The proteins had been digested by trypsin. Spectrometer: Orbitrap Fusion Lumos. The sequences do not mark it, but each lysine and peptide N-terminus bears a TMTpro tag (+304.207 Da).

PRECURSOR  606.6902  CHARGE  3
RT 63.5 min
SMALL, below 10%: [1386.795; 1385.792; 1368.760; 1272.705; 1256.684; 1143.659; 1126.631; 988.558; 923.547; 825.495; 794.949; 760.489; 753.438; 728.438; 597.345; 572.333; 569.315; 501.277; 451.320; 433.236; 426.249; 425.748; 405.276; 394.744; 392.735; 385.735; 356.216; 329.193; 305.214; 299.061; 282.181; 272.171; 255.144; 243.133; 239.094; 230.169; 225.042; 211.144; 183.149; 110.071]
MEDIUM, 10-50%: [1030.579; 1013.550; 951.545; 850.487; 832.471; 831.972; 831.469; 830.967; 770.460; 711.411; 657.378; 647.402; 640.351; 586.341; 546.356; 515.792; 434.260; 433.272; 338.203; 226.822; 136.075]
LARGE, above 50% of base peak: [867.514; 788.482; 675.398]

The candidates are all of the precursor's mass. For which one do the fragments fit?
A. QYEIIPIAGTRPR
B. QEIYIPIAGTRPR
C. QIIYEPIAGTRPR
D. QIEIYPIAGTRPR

D

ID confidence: 0.99
Fragment annotation:
272.171 → y2
586.341 → y5
657.378 → y6
329.193 → y6(2+)
770.460 → y7
385.735 → y7(2+)
867.514 → y8
434.260 → y8(2+)
1030.579 → y9
515.792 → y9(2+)
1143.659 → y10
572.333 → y10(2+)
1272.705 → y11
1385.792 → y12
433.272 → b1
546.356 → b2
675.398 → b3
788.482 → b4
951.545 → b5
255.144 → y2-NH3
569.315 → y5-NH3
640.351 → y6-NH3
753.438 → y7-NH3
850.487 → y8-NH3
425.748 → y8-NH3(2+)
1013.550 → y9-NH3
1126.631 → y10-NH3
1368.760 → y12-NH3
405.276 → a1
647.402 → a3
760.489 → a4
923.547 → a5
183.149 → internal-PI-CO
211.144 → internal-PI
243.133 → internal-IE
282.181 → internal-PIA
356.216 → internal-IEI
136.075 → Imm-Y
305.214 → cleaved tag
1386.795 → y12 isotope